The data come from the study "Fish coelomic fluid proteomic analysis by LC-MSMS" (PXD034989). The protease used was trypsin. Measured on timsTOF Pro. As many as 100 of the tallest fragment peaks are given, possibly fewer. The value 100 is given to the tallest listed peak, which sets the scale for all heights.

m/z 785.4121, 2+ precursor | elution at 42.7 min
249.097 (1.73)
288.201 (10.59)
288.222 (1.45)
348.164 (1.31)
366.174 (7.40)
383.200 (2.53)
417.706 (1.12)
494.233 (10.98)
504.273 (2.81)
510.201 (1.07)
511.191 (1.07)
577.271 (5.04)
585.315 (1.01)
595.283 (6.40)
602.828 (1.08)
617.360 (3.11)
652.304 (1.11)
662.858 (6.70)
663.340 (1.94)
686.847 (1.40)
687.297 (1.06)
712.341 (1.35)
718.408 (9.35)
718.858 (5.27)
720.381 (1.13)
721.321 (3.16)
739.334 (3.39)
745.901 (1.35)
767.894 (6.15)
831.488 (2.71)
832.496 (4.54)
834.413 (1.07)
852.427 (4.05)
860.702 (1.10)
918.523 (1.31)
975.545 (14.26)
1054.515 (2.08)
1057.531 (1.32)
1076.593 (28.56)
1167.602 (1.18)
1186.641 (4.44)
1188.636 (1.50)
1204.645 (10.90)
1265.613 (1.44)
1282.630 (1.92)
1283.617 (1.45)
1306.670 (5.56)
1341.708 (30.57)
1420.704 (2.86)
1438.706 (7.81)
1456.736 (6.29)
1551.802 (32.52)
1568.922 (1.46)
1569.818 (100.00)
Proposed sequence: LDHQTGSLTITDIR
Confidence in the match: 99%
Modified residues: none
Molecular formula: C66H112N20O24
Precursor mass error: -3.9 ppm
Matched intensity: 73%
Cleavages seen: 12 of 13
Order not shown by the fragments: I13-R14
Annotation:
ion	m/z
y2	288.201
b3-H2O	348.164
b3	366.174
b8-H2O++	417.706
b4	494.233
y4	504.273
b5-H2O	577.271
b5	595.283
y11++	602.828
y5	617.360
b6	652.304
y6	718.408
b7-H2O	721.321
b7	739.334
y7	831.488
b8-H2O	834.413
b8	852.427
y8	918.523
y9	975.545
y10	1076.593
b11	1167.602
y11-H2O	1186.641
y11	1204.645
b12	1282.630
y12	1341.708
y13	1456.736
prec	1569.818